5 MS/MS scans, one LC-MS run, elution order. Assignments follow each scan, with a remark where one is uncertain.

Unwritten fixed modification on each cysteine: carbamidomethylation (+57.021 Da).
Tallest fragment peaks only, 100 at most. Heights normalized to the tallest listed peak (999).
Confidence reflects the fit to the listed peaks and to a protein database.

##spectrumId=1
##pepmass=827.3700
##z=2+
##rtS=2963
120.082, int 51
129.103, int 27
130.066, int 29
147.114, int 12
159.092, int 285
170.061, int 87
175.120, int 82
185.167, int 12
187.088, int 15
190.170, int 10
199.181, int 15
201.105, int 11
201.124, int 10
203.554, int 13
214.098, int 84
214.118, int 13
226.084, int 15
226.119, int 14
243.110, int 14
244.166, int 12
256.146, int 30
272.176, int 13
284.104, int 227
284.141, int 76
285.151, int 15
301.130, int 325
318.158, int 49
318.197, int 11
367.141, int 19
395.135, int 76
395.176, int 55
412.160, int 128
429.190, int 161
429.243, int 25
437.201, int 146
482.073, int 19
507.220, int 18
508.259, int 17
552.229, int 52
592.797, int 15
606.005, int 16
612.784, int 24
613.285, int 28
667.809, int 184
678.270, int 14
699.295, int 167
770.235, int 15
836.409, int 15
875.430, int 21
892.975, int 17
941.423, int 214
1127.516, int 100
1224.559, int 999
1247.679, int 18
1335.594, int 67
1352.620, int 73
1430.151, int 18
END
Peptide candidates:
* WNQPWLEFDMMR via the M+1 peak | probable, 90%
Residues the ladder does not order: W1-N2, P4-W5, L6-E7
Fragment assignments: 120.082 is imm F, 159.092 is imm W, 175.120 is y1, 226.119 is int. QP, 243.110 is int. NQ, 256.146 is int. PW-CO, 284.104 is b2-NH3, 284.141 is int. PW, 301.130 is b2, 412.160 is b3-NH3, 429.190 is b3, 437.201 is y3, 552.229 is y4, 612.784 is y9 2+, 613.285 is y9 2+ isotope, 667.809 is y10-H2O 2+, 699.295 is y5, 941.423 is y7, 1224.559 is y9, 1335.594 is y10-NH3, 1352.620 is y10

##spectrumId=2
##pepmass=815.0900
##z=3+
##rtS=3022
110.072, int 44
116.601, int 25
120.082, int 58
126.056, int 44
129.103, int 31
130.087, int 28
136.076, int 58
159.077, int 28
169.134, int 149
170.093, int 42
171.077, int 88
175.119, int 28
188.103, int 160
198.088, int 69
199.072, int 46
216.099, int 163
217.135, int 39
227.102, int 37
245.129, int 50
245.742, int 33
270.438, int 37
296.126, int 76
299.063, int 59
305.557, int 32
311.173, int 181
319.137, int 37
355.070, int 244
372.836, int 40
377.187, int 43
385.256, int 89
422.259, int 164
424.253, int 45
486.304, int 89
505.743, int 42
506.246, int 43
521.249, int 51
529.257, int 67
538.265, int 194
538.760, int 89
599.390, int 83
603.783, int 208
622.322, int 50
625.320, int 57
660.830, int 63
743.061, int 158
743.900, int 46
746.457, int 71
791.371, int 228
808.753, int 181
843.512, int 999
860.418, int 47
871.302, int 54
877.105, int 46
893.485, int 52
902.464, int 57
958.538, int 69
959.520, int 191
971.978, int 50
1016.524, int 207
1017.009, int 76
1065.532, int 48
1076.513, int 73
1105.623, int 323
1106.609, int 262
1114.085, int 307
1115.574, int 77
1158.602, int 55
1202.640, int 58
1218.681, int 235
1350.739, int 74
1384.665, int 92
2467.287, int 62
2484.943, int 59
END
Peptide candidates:
* QSPVNIETSHMIFDPFLTPLR via the M+1 peak | probable, 90%
Residues the ladder does not order: Q1-S2, P3-I6, E7-S9, H10-M11, I12-F13, P19-L20
Fragment assignments: 110.072 is imm H, 120.082 is imm F, 175.119 is y1, 188.103 is a2, 198.088 is b2-H2O, 199.072 is b2-NH3, 216.099 is b2, 217.135 is int. PF-CO, 245.129 is int. PF, 296.126 is b3-NH3, 311.173 is int. PVN, 385.256 is y3, 422.259 is y7 2+, 486.304 is y4, 529.257 is int. HMIF, 538.265 is b10-H2O 2+, 538.760 is b10-NH3 2+, 599.390 is y5, 603.783 is b11-H2O 2+, 622.322 is b6-NH3, 743.061 is y19 3+, 743.900 is y12 2+, 746.457 is y6, 791.371 is b14-H2O 2+, 808.753 is precursor-H2O 3+, 843.512 is y7, 902.464 is y15 2+, 958.538 is y8, 1076.513 is b10-NH3, 1114.085 is y19 2+, 1218.681 is y10

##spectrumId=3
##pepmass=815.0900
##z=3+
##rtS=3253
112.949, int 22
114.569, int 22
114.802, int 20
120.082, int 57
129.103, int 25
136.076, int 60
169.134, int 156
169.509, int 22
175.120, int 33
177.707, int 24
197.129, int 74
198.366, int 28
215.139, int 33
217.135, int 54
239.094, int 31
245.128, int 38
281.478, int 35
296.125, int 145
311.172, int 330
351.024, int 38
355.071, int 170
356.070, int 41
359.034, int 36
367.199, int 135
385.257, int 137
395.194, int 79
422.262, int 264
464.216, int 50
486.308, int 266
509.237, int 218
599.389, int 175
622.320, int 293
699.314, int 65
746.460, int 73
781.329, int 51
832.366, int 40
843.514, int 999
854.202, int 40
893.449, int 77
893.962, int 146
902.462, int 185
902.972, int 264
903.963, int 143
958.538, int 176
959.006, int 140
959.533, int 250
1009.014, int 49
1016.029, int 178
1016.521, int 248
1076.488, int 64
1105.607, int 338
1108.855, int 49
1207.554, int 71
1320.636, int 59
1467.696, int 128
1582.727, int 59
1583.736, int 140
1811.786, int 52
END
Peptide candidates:
* QSPVNIETSHMIFDPFLTPLR via the M+1 peak | likely, 80%
* Q(+0.98)SPVNIETSHMIFDPFLTPLR | unlikely, 10%
Deamidation and a 13C precursor both add about 1 Da.
Fragment assignments for the first candidate: 120.082 is imm F, 169.134 is int. PV-CO, 175.120 is y1, 197.129 is int. PV, 215.139 is int. LT, 217.135 is int. PF-CO, 245.128 is int. PF, 296.125 is b3-NH3, 311.172 is int. PVN, 385.257 is y3, 395.194 is b4-NH3, 422.262 is y7 2+, 486.308 is y4, 509.237 is b5-NH3, 599.389 is y5, 622.320 is b6-NH3, 746.460 is y6, 843.514 is y7, 893.449 is y15-H2O 2+, 902.462 is y15 2+, 958.538 is y8, 959.006 is y16 2+, 1016.029 is y17 2+, 1105.607 is y9, 1207.554 is b11-NH3, 1320.636 is b12-NH3, 1467.696 is b13-NH3, 1582.727 is b14-NH3, 1583.736 is b14-NH3 isotope

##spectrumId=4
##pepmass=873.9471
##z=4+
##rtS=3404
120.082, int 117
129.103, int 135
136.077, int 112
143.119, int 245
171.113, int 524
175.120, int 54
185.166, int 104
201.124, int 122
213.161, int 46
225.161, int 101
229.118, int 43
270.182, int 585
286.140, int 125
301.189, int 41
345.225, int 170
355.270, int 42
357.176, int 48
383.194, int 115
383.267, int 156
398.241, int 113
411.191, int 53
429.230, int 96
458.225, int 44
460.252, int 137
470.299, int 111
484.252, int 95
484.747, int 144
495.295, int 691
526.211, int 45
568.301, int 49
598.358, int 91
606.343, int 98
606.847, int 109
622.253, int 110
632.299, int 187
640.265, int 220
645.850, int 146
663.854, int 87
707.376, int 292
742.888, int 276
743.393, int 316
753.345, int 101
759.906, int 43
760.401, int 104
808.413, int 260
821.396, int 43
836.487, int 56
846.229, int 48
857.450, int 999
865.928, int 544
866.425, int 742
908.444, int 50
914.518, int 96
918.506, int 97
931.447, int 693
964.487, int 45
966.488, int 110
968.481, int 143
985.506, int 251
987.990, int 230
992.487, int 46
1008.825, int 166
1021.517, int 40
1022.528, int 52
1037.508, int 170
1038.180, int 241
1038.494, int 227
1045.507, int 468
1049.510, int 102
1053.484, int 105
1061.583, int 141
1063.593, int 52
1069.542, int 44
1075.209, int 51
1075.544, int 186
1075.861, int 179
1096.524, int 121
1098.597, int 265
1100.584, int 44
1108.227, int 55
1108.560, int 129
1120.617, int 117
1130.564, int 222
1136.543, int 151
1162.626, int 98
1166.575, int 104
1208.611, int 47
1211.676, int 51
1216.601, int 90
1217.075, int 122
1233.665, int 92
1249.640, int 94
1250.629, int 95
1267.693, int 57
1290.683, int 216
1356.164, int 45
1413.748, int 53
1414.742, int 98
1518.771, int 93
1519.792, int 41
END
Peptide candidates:
* AVVISGAGKMFTAGIDLMDMASDILQPKGDDVAR | confident, 99%
Residues the ladder does not order: A1-V2, G6-A7, G8-M10, G29-D30, V32-A33
Fragment assignments: 120.082 is imm F, 143.119 is a2, 171.113 is b2, 175.120 is y1, 185.166 is int. VI-CO, 201.124 is int. IS, 213.161 is int. VI, 229.118 is int. ID, 270.182 is b3, 286.140 is int. GID, 345.225 is y3, 355.270 is a4, 357.176 is int. AGID, 383.267 is b4, 429.230 is y8 2+, 460.252 is y4, 470.299 is b5, 484.252 is y9-H2O 2+, 484.747 is y9-NH3 2+, 598.358 is b7, 606.343 is y11 2+, 606.847 is y11 2+ isotope, 632.299 is y6, 645.850 is b14 2+, 663.854 is y12 2+, 707.376 is y13 2+, 742.888 is y14 2+, 743.393 is y14 2+ isotope, 759.906 is b16 2+, 760.401 is y7, 808.413 is y15 2+, 857.450 is y8, 865.928 is y16 2+, 866.425 is y16 2+ isotope, 914.518 is b10, 931.447 is y17 2+, 968.481 is y9-NH3, 985.506 is y9, 987.990 is y18 2+, 1037.508 is y30 3+, 1045.507 is y19 2+, 1061.583 is b11, 1075.209 is y31 3+, 1075.544 is y31 3+ isotope, 1098.597 is y10, 1108.227 is y32 3+, 1108.560 is y32 3+ isotope, 1130.564 is y21 2+, 1162.626 is b12, 1211.676 is y11, 1216.601 is y23 2+, 1233.665 is b13, 1290.683 is b14, 1413.748 is y13

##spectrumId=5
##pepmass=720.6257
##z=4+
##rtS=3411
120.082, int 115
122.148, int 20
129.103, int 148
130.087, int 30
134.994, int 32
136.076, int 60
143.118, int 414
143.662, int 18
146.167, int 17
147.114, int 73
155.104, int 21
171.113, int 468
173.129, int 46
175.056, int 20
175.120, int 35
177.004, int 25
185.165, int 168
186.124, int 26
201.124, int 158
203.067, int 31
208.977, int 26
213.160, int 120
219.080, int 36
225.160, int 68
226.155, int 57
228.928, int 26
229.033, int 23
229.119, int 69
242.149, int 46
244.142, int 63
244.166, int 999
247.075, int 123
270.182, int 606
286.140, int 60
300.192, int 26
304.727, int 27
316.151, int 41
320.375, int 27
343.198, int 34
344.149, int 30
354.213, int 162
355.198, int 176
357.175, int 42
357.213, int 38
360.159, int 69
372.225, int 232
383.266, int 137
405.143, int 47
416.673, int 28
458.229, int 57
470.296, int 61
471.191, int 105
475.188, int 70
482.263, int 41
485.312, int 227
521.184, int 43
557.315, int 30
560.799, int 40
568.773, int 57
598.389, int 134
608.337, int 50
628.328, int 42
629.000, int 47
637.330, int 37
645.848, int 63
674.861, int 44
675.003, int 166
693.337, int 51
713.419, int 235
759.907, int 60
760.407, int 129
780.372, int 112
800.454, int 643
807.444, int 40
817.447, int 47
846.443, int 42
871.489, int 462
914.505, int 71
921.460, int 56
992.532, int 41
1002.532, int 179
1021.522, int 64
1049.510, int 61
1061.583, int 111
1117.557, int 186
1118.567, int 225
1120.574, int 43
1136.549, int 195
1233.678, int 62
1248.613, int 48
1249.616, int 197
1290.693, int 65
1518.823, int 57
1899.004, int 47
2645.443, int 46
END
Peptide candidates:
* AVVISGAGKMFTAGIDLMDMASDILQPK | confident, 99%
Residues the ladder does not order: A1-V2, G6-M10, T12-A13, I15-D16
Fragment assignments: 120.082 is imm F, 129.103 is y1-H2O, 130.087 is y1-NH3, 143.118 is a2, 147.114 is y1, 171.113 is b2, 173.129 is int. IS-CO, 185.165 is int. VI-CO, 186.124 is int. GK, 201.124 is int. IS, 203.067 is int. SD, 213.160 is int. VI, 219.080 is int. MD-CO, 226.155 is y2-H2O, 229.119 is int. ID, 242.149 is int. LQ, 244.166 is y2, 247.075 is int. MD, 270.182 is b3, 286.140 is int. GID, 300.192 is int. VIS, 316.151 is int. SDI, 343.198 is int. TAGI, 354.213 is y3-H2O, 355.198 is y3-NH3, 357.213 is y6 2+, 360.159 is int. DLM, 372.225 is y3, 383.266 is b4, 405.143 is int. DMAS, 470.296 is b5, 475.188 is int. DLMD, 485.312 is y4, 598.389 is y5, 608.337 is b13-H2O 2+, 637.330 is b14-NH3 2+, 645.848 is b14 2+, 713.419 is y6, 759.907 is b16 2+, 800.454 is y7, 807.444 is b17-H2O 2+, 871.489 is y8, 914.505 is b10, 1002.532 is y9, 1061.583 is b11, 1117.557 is y10, 1118.567 is y10 isotope, 1233.678 is b13, 1248.613 is y11, 1290.693 is b14, 1518.823 is b16

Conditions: organism=Homo sapiens. enzyme=trypsin. The spectra were recorded with HCD fragmentation.